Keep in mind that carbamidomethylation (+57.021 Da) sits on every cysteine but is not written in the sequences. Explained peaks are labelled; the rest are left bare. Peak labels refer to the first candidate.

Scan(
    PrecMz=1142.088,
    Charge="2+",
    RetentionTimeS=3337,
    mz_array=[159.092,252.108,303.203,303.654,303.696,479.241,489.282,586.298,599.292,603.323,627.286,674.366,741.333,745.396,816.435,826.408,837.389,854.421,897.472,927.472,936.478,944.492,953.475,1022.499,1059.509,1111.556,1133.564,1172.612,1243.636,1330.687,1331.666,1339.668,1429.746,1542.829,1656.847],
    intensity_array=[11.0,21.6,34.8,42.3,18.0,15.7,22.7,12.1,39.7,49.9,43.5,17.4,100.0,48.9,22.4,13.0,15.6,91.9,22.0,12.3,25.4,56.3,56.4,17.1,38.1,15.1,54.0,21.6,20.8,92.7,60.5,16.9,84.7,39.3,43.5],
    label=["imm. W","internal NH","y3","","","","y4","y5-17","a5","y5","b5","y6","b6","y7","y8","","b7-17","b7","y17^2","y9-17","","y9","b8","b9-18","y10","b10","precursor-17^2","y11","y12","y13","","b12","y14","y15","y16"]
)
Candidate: DFINHNIVSALDQAAANWGVK
Posterior probability: 0.99
Mods: none; Theoretical neutral mass: 2282.1444 Da; Matched intensity: 87%; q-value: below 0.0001; Order taken from the database: D1-N4, G19-K21

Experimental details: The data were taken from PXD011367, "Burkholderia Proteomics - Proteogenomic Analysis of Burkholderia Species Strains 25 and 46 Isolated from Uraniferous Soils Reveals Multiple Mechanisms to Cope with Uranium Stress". Sample from Burkholderia sp. H5.7(2011). Conditions of this sample: strain: SRS-46; genome: SAMN08567954; material: cells; treatment: untreated (no uranium); dose: 0 µM uranium; time: 1 day; medium: 4 M medium with 0.04% yeast extract. Proteolysis: trypsin. Data acquired on Q Exactive.